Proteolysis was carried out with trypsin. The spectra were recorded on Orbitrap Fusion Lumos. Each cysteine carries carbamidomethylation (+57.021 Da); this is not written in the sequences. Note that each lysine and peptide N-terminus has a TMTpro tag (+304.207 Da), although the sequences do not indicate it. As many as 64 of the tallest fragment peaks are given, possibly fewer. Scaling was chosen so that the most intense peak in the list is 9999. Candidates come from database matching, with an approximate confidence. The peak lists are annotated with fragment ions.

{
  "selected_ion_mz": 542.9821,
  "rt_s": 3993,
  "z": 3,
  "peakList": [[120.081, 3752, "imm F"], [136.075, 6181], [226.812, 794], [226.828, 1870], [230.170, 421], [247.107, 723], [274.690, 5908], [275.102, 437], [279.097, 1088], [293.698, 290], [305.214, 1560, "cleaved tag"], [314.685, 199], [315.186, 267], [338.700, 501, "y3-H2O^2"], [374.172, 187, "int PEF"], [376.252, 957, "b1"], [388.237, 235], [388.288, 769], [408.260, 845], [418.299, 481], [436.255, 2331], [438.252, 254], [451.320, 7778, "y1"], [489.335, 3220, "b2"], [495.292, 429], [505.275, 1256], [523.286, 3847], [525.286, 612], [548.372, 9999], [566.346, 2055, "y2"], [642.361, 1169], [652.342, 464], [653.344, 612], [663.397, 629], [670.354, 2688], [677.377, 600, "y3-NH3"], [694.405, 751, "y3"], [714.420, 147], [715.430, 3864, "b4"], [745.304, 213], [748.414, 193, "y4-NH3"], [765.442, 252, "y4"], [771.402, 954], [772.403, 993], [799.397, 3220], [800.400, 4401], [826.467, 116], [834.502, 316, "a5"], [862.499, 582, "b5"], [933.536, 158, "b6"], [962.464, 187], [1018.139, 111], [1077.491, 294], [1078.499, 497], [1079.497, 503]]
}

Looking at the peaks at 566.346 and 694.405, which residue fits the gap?
They sit 128.059 apart, and that matches glutamine (Q) (residue mass 128.059).

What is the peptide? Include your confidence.
ALPEFAQDK
Conf.: confident
Next best: none in contention

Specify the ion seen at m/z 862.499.
The ion b5 accounts for m/z 862.499: the first 5 residues (ALPEF), charge 1+.

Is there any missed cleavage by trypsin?
None were missed.

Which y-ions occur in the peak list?
y1, y2, y3 and y4.

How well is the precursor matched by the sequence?
The deviation from the calculated m/z of 542.9831 is -1.8 ppm.